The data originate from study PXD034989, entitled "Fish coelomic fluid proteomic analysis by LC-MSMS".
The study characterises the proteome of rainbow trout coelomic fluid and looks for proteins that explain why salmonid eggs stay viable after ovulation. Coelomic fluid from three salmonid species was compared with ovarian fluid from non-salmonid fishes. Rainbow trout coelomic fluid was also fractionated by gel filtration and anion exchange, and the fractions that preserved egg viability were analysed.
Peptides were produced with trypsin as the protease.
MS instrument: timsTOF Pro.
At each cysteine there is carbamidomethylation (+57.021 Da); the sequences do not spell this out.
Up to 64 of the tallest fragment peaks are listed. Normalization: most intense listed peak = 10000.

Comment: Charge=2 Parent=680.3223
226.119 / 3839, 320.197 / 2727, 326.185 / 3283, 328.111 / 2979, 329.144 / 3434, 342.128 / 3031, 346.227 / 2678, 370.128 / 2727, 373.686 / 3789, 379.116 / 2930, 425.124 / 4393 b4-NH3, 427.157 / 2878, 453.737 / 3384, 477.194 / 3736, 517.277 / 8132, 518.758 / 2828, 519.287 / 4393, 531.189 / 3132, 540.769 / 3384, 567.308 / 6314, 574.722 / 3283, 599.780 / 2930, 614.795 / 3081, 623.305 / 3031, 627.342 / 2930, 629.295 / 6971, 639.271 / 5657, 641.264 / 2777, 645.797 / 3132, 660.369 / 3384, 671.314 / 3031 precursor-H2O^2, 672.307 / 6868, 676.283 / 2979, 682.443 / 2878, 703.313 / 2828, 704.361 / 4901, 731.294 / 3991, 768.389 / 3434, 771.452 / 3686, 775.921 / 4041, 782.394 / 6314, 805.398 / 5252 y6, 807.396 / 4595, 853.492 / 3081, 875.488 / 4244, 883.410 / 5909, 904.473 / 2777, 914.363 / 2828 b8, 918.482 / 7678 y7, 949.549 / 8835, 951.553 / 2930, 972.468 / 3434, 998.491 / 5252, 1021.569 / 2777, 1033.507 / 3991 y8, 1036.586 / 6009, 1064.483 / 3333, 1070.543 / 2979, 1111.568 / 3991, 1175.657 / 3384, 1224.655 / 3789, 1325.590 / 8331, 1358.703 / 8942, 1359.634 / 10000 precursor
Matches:
#1 NPDDLTEEWLK [0.99]
Mods: none
Chemical formula: C60H90N14O22
Monoisotopic mass: 1358.6354 Da
Precursor error: -3.9 ppm
Matched intensity: 14%
Cleavages seen: 4 of 10
Observed mass: 1358.630 Da
Order not fixed by the main ion series: N1-D3, T6-E8, W9-K11